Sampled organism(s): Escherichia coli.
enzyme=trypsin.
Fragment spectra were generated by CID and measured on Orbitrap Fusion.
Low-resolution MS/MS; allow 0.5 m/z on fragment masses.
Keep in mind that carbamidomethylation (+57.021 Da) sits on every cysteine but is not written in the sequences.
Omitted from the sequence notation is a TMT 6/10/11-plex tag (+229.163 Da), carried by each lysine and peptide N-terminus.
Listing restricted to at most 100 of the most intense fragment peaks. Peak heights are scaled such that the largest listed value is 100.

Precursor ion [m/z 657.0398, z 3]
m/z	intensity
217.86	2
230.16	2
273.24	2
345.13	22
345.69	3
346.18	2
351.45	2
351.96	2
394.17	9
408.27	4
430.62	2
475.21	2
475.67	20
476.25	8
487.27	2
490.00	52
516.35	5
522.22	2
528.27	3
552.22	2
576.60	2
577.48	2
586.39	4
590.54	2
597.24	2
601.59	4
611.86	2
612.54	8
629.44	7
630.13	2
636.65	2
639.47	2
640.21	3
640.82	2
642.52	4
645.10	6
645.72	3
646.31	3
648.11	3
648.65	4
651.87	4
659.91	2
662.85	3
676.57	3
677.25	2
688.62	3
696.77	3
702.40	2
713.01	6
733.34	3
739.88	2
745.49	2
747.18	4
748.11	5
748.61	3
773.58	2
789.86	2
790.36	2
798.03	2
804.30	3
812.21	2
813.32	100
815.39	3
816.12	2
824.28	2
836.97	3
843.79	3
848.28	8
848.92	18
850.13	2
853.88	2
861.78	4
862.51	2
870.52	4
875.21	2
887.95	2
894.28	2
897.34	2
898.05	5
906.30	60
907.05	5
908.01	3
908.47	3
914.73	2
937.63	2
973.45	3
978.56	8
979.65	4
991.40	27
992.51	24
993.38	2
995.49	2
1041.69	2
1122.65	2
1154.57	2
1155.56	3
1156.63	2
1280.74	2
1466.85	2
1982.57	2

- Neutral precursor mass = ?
  1968.098 Da. Working: subtract the proton mass 1.00728 from the m/z, then multiply by 3.

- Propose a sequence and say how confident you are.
  DKLYPFTWDAVR, probability 0.99

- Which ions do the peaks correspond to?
  y6+	747.18
y8+	991.40
y9+	1154.57
b2+	702.40
b3+	815.39
b3++	408.27
b4+	978.56
b4++	490.00
b6++	611.86
b10++	848.92
b11++	898.05
y8-H2O+	973.45
y3+ or b1+	345.13
y11++ or b9++	813.32
b4+ isotope	979.65

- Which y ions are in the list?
  y6, y8 and y9.

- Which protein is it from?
  Maltose/maltodextrin-binding periplasmic protein (malE, P0AEY0), residues 113 to 124.